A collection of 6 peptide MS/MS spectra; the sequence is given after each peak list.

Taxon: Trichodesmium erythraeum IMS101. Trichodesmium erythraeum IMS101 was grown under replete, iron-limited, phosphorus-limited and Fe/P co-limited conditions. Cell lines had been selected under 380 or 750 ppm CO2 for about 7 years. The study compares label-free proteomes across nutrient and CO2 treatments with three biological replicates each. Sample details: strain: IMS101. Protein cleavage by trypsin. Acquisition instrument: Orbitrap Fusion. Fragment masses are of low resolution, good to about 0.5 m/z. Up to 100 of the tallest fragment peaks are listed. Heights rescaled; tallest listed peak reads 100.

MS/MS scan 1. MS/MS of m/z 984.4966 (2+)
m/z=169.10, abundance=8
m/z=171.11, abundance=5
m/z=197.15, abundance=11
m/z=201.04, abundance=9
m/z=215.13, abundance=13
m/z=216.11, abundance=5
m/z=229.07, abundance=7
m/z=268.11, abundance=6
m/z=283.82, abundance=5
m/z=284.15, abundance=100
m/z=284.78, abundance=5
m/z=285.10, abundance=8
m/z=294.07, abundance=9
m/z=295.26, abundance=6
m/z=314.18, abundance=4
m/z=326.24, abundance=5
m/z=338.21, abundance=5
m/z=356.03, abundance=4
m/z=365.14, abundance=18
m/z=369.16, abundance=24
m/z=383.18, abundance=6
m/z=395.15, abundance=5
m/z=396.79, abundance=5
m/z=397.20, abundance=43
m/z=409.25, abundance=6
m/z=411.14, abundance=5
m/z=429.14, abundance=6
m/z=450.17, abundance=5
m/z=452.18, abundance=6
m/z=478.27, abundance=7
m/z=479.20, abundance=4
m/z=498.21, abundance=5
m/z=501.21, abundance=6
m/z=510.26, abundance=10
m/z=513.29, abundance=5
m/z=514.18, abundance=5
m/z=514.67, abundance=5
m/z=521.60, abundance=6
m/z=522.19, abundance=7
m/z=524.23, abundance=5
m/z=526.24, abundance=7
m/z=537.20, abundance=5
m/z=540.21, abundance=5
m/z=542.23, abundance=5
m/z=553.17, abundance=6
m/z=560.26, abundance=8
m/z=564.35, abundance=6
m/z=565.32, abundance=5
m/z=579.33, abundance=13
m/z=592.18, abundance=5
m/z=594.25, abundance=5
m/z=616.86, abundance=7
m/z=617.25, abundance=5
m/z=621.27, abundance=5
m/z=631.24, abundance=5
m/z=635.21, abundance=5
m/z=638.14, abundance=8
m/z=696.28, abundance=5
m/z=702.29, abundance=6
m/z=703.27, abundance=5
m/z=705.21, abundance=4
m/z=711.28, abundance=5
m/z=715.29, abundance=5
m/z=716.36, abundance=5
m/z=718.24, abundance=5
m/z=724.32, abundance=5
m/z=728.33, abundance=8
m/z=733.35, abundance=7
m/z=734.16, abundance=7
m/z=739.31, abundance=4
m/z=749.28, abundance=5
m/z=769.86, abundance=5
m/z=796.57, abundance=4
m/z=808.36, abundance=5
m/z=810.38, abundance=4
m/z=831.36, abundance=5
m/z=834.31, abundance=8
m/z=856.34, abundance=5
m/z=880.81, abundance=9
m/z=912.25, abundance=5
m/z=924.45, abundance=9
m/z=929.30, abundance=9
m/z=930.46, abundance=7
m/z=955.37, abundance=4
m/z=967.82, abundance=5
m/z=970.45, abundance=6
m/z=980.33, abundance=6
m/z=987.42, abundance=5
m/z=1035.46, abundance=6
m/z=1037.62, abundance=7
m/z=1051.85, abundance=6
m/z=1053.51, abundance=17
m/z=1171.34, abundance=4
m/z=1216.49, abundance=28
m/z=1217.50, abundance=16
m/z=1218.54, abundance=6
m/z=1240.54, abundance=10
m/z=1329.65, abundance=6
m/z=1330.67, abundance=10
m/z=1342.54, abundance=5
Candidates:
* EIPADIIYEDETTLAFK	fairly high, 90%
Calculated mass: 1966.9775 Da; Intensity explained: 21%; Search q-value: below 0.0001; Protein: Histidine triad (HIT) protein (Tery_4764, Q10VK6); Organism: Trichodesmium erythraeum; Residues whose order the peaks leave open: E1-A4, D10-T12, F16-K17
Peak labels: a(2) 215.13; y(2) 294.07; y(3) 365.14; a(4) 383.18; b(4) 411.14; y(4) 478.27; a(5) 498.21; b(5) 526.24; y(5) 579.33; b(6)-18 621.27; a(7) 724.32; y(8) 924.45; y(9)-18 1035.46; y(9) 1053.51; y(10) 1216.49; y(10) M+1 1217.50; y(11) 1329.65

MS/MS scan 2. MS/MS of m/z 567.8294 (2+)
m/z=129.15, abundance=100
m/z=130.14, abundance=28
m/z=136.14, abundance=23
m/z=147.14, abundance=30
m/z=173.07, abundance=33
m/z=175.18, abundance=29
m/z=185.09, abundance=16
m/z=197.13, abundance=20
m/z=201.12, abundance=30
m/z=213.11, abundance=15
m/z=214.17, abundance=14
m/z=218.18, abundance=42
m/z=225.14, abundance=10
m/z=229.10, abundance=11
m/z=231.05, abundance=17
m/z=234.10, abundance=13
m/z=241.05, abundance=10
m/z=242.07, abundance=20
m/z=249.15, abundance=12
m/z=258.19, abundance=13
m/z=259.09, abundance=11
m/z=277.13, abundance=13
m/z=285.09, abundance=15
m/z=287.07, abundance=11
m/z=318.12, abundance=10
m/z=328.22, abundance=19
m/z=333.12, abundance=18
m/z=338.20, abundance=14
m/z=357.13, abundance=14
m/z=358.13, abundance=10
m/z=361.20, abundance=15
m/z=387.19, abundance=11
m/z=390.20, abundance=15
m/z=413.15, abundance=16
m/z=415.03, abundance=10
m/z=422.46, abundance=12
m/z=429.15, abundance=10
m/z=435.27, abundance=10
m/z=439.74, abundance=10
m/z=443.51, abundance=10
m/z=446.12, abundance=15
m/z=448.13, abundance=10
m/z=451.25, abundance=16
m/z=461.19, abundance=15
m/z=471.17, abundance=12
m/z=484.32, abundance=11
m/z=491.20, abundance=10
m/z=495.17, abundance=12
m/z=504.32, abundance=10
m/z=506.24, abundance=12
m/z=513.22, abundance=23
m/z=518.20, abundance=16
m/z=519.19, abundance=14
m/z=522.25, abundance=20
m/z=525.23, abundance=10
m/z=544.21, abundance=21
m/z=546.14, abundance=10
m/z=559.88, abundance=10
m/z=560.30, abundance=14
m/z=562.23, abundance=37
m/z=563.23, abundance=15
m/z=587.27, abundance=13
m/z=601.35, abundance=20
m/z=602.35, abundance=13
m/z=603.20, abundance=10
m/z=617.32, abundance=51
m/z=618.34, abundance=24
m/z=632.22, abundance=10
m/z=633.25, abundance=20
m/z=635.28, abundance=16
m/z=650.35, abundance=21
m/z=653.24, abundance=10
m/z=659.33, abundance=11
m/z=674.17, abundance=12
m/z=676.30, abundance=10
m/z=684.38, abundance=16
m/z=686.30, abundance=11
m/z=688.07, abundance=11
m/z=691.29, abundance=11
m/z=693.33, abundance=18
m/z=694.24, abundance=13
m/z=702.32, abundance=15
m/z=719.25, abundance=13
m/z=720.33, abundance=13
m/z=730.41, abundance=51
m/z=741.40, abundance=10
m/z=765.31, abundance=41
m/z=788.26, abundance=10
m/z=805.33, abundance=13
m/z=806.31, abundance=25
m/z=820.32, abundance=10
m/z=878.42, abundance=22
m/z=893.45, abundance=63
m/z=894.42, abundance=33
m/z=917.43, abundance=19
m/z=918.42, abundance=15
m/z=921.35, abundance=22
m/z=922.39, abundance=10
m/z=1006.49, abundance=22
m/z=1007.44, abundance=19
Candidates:
* KLYLGNLDAK	high, 99%
Calculated mass: 1133.6445 Da; Intensity explained: 30%; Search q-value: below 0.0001; Protein: GDP-mannose 4,6-dehydratase (gmd, Q118X8); Organism: Trichodesmium erythraeum; Residues whose order the peaks leave open: N6-L7
Peak labels: y(1)-18 129.15; immonium Y 136.14; y(1) 147.14; y(2)-17 201.12; y(2) 218.18; b(2)-17 225.14; y(3) 333.12; b(3)-18 387.19; y(5) 560.30; y(6) 617.32; y(6) M+1 618.34; y(7) 730.41; y(8) 893.45; y(8) M+1 894.42; b(8) 917.43; y(9) 1006.49

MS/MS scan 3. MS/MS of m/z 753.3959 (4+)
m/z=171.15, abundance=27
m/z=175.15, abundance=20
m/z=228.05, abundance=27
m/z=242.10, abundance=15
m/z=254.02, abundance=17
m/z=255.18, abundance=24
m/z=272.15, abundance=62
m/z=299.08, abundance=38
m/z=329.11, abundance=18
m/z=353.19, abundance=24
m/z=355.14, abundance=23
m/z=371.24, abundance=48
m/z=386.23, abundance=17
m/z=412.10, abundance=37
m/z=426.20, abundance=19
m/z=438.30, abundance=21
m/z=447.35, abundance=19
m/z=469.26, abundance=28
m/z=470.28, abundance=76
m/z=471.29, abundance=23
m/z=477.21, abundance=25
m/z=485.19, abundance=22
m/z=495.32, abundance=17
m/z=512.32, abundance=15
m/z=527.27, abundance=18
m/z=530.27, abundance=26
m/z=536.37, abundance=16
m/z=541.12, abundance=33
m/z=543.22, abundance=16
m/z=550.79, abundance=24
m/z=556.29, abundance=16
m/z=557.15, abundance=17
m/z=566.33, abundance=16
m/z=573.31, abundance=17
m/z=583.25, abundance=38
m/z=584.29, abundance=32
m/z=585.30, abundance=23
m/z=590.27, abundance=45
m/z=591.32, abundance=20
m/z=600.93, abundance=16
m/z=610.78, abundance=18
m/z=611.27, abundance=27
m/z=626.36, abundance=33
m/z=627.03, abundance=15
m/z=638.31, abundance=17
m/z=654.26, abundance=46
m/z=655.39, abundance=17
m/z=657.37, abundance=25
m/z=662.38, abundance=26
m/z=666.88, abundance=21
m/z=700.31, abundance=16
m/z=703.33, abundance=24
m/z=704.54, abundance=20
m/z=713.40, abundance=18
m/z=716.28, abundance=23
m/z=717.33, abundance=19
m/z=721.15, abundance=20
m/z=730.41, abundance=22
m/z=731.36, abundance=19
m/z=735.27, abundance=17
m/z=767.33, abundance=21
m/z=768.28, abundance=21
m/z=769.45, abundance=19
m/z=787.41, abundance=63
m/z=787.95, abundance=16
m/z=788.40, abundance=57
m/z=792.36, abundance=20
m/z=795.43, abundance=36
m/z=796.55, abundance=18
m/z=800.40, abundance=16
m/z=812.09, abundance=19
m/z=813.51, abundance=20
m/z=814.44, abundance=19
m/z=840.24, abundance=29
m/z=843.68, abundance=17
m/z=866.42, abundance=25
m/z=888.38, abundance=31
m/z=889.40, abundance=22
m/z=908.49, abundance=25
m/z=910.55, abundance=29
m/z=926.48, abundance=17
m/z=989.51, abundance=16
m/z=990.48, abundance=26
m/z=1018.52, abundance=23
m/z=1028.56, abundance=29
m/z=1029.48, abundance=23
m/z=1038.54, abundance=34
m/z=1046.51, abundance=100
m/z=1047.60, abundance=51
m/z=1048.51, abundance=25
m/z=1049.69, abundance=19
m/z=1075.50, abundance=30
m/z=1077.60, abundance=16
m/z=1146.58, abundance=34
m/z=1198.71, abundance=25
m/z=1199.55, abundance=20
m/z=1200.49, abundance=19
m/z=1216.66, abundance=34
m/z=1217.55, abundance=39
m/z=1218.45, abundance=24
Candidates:
* LPTENVIVGDLGDLEEVAAGSDLLITNSR	fairly high, 90%
Calculated mass: 3009.5506 Da; Intensity explained: 19%; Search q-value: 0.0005; Protein: Nitrogenase iron-molybdenum cofactor biosynthesis protein NifE (nifEN, Q9KJL7); Organism: Trichodesmium erythraeum; Residues whose order the peaks leave open: L1-V6, G9-D10, L11-L14, E15-V17, S21-L23, T26-S28
Peak labels: y(1) 175.15; y(4) 477.21; a(5) 527.27; y(5) 590.27; y(5) M+1 591.32; b(6) 654.26; b(6) M+1 655.39; y(6) 703.33; b(7) 767.33; y(15)^2 787.95; b(8) 866.42; b(17)-18^2 888.38; y(9) 1018.52; b(10) 1038.54; y(10) 1075.50; y(11) 1146.58; y(12) 1217.55; y(12) M+1 1218.45

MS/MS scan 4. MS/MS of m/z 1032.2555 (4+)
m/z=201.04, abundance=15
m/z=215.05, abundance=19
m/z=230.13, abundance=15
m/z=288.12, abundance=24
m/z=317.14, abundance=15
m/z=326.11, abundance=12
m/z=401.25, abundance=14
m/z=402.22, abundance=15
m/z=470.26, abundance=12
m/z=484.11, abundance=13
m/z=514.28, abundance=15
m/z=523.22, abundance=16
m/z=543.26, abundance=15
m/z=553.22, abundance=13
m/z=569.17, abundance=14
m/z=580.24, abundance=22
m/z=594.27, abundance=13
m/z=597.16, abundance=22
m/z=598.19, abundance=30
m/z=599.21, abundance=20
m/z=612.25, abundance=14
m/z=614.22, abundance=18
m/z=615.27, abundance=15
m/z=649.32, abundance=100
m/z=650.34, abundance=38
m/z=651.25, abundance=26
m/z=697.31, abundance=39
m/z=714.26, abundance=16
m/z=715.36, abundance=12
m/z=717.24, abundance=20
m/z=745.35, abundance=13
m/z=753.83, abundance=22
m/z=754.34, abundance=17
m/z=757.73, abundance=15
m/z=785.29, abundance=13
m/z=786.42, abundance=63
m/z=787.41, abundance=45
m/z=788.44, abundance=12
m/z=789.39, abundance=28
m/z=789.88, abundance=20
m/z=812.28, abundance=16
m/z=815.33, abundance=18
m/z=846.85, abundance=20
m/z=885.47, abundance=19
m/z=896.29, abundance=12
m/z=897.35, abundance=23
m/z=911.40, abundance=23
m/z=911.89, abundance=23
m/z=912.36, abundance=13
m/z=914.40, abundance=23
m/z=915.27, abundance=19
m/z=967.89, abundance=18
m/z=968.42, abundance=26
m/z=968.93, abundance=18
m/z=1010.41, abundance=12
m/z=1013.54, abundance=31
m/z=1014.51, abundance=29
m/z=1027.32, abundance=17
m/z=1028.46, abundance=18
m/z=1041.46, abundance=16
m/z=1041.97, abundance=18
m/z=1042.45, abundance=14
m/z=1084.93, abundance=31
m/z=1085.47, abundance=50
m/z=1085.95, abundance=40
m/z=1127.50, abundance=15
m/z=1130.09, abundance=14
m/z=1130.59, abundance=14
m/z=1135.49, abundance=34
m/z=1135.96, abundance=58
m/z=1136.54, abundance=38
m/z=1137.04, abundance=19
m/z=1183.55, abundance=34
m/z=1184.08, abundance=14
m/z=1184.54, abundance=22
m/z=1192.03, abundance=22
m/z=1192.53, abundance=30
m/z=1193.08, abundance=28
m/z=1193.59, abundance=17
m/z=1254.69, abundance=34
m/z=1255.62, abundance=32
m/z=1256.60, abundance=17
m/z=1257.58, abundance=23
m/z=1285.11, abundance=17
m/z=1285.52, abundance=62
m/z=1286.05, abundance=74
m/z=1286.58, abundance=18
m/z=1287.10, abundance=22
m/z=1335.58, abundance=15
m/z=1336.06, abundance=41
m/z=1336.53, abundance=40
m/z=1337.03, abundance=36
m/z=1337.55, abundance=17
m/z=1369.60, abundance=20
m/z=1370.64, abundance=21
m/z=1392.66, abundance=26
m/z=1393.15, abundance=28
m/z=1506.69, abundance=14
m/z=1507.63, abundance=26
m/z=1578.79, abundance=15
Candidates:
* VDGNGDGVAEISTQLTGEITSFIEDAHDAGLQVHPYTLR	high, 99%
Calculated mass: 4124.9927 Da; Intensity explained: 39%; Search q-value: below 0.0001; Protein: glycerophosphodiester phosphodiesterase (Tery_2777, Q110W5); Organism: Trichodesmium erythraeum; Residues whose order the peaks leave open: V1-D2, N4-V8, I11-Q14, G17-E18, S21-I23, E24-H27, G30-L31, P35-T37, L38-R39
Peak labels: b(2) 215.05; y(2) 288.12; b(7)-17 598.19; y(5) 649.32; y(5) M+1 650.34; b(8)-17 697.31; b(8) 714.26; b(9) 785.29; y(6) 786.42; y(7) 885.47; b(10)-17 897.35; y(16)^2 911.40; b(10) 914.40; b(11)-17 1010.41; y(8) 1013.54; y(19)^2 1085.47; y(20)^2 1135.96; y(10) 1183.55; y(21)^2 1192.03; y(11) 1254.69; y(11) M+1 1255.62; y(23)^2 1285.52; y(36)^3 1286.05; y(24)^2 1336.06; y(12) 1369.60; y(25)^2 1392.66; y(13) or y(27)^2 1506.69

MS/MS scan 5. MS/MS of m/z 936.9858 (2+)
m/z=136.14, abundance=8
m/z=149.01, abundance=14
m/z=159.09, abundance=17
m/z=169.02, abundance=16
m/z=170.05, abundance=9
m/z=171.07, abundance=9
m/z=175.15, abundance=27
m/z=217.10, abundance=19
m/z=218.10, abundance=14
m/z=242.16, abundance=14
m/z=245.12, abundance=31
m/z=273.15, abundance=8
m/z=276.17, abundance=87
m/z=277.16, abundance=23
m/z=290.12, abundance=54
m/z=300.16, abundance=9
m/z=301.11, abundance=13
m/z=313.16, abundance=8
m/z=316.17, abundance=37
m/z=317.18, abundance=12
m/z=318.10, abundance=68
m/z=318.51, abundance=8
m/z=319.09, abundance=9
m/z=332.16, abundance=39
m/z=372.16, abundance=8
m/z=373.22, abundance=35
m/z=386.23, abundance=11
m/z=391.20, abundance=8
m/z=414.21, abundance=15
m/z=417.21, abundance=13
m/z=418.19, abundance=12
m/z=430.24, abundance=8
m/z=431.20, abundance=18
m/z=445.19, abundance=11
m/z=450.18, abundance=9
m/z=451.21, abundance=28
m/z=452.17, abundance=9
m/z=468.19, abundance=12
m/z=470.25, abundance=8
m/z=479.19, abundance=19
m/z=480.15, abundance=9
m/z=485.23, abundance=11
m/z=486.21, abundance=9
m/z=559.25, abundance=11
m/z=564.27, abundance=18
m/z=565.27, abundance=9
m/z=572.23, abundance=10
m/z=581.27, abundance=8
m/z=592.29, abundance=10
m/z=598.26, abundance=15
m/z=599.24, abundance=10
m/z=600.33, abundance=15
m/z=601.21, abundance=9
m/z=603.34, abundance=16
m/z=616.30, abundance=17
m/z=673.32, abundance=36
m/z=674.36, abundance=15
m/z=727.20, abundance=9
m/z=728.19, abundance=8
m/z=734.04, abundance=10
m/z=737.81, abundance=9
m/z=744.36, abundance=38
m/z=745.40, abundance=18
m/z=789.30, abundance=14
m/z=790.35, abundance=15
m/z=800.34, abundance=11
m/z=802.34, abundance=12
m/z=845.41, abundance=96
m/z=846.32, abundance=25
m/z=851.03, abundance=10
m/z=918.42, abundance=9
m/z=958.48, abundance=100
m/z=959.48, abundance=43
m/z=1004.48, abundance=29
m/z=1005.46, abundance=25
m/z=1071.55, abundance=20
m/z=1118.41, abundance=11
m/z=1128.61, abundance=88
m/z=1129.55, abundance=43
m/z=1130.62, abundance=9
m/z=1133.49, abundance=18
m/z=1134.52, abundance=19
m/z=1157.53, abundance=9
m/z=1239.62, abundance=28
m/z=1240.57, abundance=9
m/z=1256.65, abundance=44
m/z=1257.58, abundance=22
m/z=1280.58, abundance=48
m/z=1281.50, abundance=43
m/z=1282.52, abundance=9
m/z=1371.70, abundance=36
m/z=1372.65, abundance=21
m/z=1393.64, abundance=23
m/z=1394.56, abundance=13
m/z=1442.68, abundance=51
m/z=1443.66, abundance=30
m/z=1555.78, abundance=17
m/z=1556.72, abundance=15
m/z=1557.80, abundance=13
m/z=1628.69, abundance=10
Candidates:
* WMIADQGIITAGGADVVR	high, 99%
Calculated mass: 1871.9564 Da; Intensity explained: 46%; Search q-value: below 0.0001; Protein: AMP-dependent synthetase and ligase (Tery_1829, Q114I9); Organism: Trichodesmium erythraeum; Residues whose order the peaks leave open: W1-M2, A14-D15
Peak labels: y(1) 175.15; a(2) 290.12; b(2)-18 300.16; b(2) 318.10; y(3) 373.22; b(3) 431.20; y(4)-18 470.25; y(5) 559.25; y(6)-18 598.26; y(6) 616.30; y(7) 673.32; y(7) M+1 674.36; b(6)-18 727.20; y(8) 744.36; b(7) 802.34; y(9) 845.41; y(9) M+1 846.32; y(10) 958.48; y(10) M+1 959.48; y(11) 1071.55; y(12) 1128.61; b(12)-18 or y(13)-17 1239.62; y(13) 1256.65; y(14) 1371.70; y(14) M+1 1372.65; y(15) 1442.68; y(15) M+1 1443.66; y(16) 1555.78; y(16) M+1 1556.72

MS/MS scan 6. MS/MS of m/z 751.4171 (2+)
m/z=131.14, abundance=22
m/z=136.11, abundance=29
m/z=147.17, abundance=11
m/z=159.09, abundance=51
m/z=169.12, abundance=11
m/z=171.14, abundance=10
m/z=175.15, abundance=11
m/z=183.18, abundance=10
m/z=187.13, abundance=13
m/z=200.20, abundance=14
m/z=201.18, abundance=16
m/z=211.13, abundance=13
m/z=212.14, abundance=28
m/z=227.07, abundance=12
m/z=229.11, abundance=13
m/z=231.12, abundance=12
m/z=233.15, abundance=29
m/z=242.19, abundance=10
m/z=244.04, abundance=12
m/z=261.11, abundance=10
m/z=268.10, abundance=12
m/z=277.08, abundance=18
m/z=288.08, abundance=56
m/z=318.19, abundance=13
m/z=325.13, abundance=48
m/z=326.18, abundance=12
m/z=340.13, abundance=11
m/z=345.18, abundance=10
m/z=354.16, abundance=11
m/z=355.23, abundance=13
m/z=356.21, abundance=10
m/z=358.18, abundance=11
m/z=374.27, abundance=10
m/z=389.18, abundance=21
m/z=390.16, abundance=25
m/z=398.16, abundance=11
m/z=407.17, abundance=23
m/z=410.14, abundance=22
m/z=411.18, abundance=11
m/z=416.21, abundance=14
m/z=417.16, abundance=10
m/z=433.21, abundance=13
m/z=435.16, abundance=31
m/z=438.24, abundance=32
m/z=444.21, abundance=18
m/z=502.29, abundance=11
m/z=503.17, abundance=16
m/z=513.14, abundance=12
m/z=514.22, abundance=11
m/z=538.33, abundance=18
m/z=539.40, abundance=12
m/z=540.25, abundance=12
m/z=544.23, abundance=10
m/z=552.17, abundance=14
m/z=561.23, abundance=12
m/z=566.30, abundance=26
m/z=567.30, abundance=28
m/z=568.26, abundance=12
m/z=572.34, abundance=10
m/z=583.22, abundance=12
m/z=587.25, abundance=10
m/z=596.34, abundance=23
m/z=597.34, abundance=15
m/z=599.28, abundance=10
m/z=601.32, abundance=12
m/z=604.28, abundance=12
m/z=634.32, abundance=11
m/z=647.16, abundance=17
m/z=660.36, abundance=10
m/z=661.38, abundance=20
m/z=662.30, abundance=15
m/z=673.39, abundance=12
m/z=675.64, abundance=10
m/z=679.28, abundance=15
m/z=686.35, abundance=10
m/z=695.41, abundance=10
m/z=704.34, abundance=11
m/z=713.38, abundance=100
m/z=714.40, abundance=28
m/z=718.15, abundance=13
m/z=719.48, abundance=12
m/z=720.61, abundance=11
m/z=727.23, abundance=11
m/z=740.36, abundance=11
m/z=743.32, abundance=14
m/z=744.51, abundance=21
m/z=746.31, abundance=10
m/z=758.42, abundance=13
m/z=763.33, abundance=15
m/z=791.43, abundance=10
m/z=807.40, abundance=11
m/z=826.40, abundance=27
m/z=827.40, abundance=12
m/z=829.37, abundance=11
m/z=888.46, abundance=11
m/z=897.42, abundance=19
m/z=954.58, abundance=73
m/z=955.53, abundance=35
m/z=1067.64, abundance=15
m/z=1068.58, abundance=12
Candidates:
* SAEFIGALPNIIEK	high, 99%
Calculated mass: 1500.8188 Da; Intensity explained: 33%; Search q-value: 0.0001; Protein: Glycosyl transferase, family 2 (Tery_2525, Q111U4); Organism: Trichodesmium erythraeum; Residues whose order the peaks leave open: S1-A2, P9-N10, I12-E13
Peak labels: a(2) 131.14; y(1) 147.17; b(2) 159.09; b(3) 288.08; y(3) 389.18; a(4) 407.17; b(4) 435.16; y(4) 502.29; b(6)-18 587.25; y(6)-18 695.41; y(6) 713.38; y(6) M+1 714.40; y(7) 826.40; y(7) M+1 827.40; y(8) 897.42; y(9) 954.58; y(9) M+1 955.53; y(10) 1067.64; y(10) M+1 1068.58